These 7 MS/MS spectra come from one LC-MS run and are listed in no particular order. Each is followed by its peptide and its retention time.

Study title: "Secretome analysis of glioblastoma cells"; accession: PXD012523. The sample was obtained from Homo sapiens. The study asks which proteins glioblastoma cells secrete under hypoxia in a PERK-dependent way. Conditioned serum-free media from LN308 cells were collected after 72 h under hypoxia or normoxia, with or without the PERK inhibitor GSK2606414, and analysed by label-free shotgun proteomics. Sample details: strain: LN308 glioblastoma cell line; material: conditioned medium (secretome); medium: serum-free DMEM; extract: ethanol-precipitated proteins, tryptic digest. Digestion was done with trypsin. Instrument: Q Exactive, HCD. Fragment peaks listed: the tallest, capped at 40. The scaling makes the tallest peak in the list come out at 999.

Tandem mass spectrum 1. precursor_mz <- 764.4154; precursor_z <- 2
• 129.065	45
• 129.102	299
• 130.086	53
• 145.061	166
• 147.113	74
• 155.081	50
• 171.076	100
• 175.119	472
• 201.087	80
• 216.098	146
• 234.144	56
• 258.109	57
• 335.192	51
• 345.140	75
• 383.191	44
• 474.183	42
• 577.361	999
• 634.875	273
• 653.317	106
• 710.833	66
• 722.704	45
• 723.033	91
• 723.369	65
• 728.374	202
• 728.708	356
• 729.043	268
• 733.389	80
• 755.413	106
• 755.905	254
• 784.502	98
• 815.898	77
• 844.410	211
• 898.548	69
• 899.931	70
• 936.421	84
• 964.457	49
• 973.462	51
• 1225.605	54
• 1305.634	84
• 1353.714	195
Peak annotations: y1+ at 175.119, y7+ at 784.502, y8+ at 898.548, y10++ at 577.361, y11++ at 634.875, b2+ at 145.061, b5+ at 474.183, b12+ at 1225.605, b13+ at 1353.714, parent-H2O++ at 755.413, parent-NH3++ at 755.905
Peptide candidates:
1. SGDDVRNPSVVVKR (prob. 0.99)
tR = 18.4 min

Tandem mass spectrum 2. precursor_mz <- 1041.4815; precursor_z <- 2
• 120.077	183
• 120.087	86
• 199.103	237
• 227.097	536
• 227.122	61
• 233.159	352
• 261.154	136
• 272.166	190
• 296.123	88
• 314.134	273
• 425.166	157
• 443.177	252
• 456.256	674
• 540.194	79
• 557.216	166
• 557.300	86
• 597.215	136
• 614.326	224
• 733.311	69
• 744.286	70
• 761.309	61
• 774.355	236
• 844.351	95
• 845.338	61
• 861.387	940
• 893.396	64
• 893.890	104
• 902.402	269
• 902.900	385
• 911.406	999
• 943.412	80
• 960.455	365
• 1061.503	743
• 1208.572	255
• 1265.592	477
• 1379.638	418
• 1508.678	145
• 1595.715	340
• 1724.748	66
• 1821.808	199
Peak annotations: y4+ at 456.256, y5+ at 557.300, y6+ at 614.326, y7+ at 774.355, y8+ at 861.387, y9+ at 960.455, y10+ at 1061.503, y11+ at 1208.572, y12+ at 1265.592, y13+ at 1379.638, y14+ at 1508.678, y15+ at 1595.715, y16+ at 1724.748, y17+ at 1821.808, y17++ at 911.406, y17-H2O++ at 902.402, y17-NH3++ at 902.900, internal PES-H2O at 296.123, internal PES at 314.134, internal PESE at 443.177, internal PESEN at 557.216
Peptide candidates:
1. FLPESENGFTVSC(+57.02)GTPSPR (prob. 0.99)
tR = 74.1 min

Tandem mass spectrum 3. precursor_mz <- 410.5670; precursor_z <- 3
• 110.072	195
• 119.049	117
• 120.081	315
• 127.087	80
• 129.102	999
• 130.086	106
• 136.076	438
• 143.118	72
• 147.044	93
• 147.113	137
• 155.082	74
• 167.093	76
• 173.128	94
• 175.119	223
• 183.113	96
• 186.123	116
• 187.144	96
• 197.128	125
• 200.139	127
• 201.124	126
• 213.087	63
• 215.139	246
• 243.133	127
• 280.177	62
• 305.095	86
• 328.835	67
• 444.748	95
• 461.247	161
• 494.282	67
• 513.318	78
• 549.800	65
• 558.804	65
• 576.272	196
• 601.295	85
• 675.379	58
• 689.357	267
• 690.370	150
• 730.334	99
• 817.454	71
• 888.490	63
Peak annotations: y1+ at 175.119, y4+ at 461.247, y5+ at 576.272, y6+ at 689.357, y7+ at 817.454, y8+ at 888.490, y8++ at 444.748, y9++ at 494.282, y10++ at 558.804, b2+ at 243.133, y10-H2O++ at 549.800, a2+ at 215.139
Peptide candidates:
1. IEVAKLDGTQR (prob. 0.99)
tR = 27.7 min

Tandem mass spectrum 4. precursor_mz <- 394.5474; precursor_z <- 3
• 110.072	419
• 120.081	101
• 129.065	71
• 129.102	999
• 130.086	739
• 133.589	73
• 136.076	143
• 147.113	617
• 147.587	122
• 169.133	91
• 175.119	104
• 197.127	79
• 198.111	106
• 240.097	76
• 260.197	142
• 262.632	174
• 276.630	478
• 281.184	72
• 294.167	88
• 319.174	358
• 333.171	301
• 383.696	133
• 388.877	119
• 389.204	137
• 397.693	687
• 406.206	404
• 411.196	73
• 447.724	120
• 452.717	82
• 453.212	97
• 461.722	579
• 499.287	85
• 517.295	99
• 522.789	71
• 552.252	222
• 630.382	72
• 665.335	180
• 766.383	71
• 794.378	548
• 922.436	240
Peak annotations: y1+ at 147.113, y2+ at 260.197, y4+ at 517.295, y5+ at 630.382, y8++ at 522.789, b2+ at 294.167, b2++ at 147.587, b4+ at 552.252, b4++ at 276.630, b5+ at 665.335, b5++ at 333.171, b6+ at 794.378, b6++ at 397.693, b7+ at 922.436, b7++ at 461.722, y1-H2O+ at 129.102, y1-NH3+ at 130.086, y4-H2O+ at 499.287, b7-H2O++ at 452.717, b7-NH3++ at 453.212, a6+ at 766.383, H immonium at 110.072
Peptide candidates:
1. HREELEQLK (prob. 0.99)
tR = 10.9 min

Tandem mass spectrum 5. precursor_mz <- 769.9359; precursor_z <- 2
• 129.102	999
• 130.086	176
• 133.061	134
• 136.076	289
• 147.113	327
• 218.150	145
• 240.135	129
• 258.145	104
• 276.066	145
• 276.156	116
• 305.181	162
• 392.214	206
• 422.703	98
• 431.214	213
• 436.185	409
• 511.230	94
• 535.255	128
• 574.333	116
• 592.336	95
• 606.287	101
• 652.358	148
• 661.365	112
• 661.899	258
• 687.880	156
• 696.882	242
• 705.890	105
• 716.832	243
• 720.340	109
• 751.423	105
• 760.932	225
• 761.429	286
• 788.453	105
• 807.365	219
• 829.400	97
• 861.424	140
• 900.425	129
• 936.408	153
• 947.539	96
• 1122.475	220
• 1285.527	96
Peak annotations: y1+ at 147.113, y2+ at 218.150, y3+ at 305.181, y4+ at 392.214, y6+ at 592.336, y8+ at 788.453, y12++ at 661.899, b6+ at 751.423, b8+ at 947.539, b10++ at 574.333, b12++ at 661.365, b13++ at 696.882, y1-H2O+ at 129.102, y1-NH3+ at 130.086, b12-H2O++ at 652.358, b13-H2O++ at 687.880, parent-H2O++ at 760.932, parent-NH3++ at 761.429
Peptide candidates:
1. SEKHRLPVSLSSAK (prob. 0.99)
tR = 18.4 min

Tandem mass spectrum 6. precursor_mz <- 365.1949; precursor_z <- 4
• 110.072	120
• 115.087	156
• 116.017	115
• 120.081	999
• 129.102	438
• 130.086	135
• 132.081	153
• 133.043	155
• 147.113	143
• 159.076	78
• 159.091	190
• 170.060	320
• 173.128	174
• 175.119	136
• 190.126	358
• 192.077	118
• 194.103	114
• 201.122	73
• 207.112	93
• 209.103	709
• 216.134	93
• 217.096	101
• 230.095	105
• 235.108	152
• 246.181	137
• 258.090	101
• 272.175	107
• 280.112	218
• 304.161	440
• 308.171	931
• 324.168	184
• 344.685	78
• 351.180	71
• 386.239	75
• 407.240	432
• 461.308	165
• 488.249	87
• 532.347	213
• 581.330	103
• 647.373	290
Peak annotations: y1+ at 147.113, y2+ at 246.181, y4+ at 461.308, y5+ at 532.347, y6+ at 647.373, y9+++ at 351.180, b2+ at 209.103, b3+ at 308.171, b4+ at 407.240, y1-H2O+ at 129.102, y1-NH3+ at 130.086, internal AS at 159.076, internal SK at 216.134, internal PC(+57.02)-CO at 230.095, internal PC(+57.02) at 258.090, internal ASKV at 386.239, H immonium at 110.072, F immonium at 120.081, C(cam) immonium at 133.043
Peptide candidates:
1. AHVVPC(+57.02)FDASKVK (prob. 0.99)
tR = 31.5 min

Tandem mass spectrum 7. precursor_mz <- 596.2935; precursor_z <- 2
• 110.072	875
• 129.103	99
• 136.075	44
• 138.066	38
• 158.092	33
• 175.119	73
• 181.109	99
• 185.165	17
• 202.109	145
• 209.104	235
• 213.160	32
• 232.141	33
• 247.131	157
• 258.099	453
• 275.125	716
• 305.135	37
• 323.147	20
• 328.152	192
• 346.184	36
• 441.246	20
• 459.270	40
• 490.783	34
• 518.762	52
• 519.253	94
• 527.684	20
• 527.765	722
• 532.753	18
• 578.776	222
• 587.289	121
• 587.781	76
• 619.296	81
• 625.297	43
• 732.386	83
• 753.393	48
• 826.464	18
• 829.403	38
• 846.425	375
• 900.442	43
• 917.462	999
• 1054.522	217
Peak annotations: y1+ at 175.119, y2+ at 232.141, y3+ at 346.184, y4+ at 459.270, y5+ at 619.296, y6+ at 732.386, y7+ at 846.425, y8+ at 917.462, y9+ at 1054.522, y9++ at 527.765, b2+ at 275.125, y1-NH3+ at 158.092, y7-NH3+ at 829.403, y8-NH3+ at 900.442, y9-NH3++ at 519.253, b3-H2O+ at 328.152, a2+ at 247.131, parent-H2O++ at 587.289, parent-NH3++ at 587.781, internal HA-CO at 181.109, internal HA at 209.104, internal HAN at 323.147, H immonium at 110.072
Peptide candidates:
1. HHANLC(+57.02)LNGR (prob. 0.99)
tR = 8.9 min